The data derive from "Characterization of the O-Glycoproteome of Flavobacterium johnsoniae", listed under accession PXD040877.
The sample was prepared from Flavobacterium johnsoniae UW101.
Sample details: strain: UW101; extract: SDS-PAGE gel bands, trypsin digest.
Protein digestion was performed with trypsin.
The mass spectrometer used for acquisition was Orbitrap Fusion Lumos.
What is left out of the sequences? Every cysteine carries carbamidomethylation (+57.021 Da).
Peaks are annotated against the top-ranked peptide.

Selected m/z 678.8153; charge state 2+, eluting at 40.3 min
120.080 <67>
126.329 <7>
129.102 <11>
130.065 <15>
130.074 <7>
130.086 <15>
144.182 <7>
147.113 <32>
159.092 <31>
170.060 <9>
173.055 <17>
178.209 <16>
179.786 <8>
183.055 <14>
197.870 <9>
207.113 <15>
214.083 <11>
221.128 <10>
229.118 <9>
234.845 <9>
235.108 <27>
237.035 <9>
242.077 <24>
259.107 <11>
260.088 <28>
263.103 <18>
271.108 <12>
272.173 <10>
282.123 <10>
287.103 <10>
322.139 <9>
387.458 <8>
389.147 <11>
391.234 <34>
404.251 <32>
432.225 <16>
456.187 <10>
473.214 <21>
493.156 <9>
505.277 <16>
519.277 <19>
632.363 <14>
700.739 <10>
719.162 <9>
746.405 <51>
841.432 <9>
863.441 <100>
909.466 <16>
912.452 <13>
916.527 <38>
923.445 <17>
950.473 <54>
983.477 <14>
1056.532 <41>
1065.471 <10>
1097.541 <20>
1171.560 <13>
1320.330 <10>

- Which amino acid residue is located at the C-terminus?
  It is lysine (K).

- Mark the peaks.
  147.113 [y1 +K] | 391.234 [y3 +PF] | 505.277 [y4 +N] | 863.441 [y7 +PNF] | 432.225 [y7++] | 950.473 [y8 +S] | 1097.541 [y9 +F] | 173.055 [b2 +DG] | 260.088 [b3 +S] | 129.102 [y1-H2O] | 130.086 [y1-NH3] | 242.077 [b3-H2O] | 389.147 [b4-H2O] | 322.139 [int SFS] | 473.214 [int PNFN] | 120.080 [imm F]

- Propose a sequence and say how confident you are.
  1) DGSFSPNFNPFK (99%)

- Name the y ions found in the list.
  y1, y3, y4, y7, y8 and y9.